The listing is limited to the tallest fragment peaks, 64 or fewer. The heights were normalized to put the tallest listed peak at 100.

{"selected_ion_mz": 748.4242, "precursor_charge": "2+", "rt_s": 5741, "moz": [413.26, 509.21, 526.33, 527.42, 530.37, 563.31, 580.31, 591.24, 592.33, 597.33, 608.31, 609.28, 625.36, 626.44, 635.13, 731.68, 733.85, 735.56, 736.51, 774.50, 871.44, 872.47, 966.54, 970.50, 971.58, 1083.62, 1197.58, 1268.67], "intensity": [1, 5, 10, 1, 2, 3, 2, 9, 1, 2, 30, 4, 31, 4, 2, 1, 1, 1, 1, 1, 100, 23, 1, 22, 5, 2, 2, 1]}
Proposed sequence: NIANIVPPFNQLR
Confidence: 0.99
Lower-ranked matches: none found
Share of listed intensity explained: 89%
Bond coverage: 4 of 12
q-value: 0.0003
From protein: Carbonic anhydrase (KIW84_053353, A0A9D5AIP4)
Location: 107-119
Protein's organism: Pisum sativum
Neutral mass: 1494.834 Da
Order not shown by the fragments: N1-A3, N4-I5, P7-F9, N10-R13
Ion assignments: 530.37: y4, 871.44: y7, 970.50: y8, 1197.58: y10, 526.33: b5, 625.36: b6, 966.54: b9, 509.21: b5-NH3, 608.31: b6-NH3, 527.42: b5 isotope, 609.28: b6-NH3 isotope, 626.44: b6 isotope, 872.47: y7 isotope, 971.58: y8 isotope

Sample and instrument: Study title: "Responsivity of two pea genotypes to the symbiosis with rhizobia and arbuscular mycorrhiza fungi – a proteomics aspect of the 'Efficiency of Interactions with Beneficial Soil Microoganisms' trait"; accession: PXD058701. The biological source of the sample is Lathyrus oleraceus. Conditions of this sample: strain: k-3358 (low responsive); material: root; treatment: non-inoculated control; time: 4 weeks growth; medium: non-sterile soil. Proteolytic enzyme: trypsin. Tandem mass spectra were obtained on LTQ Orbitrap by means of CID fragmentation. Expect fragment mass errors of up to 0.5 m/z.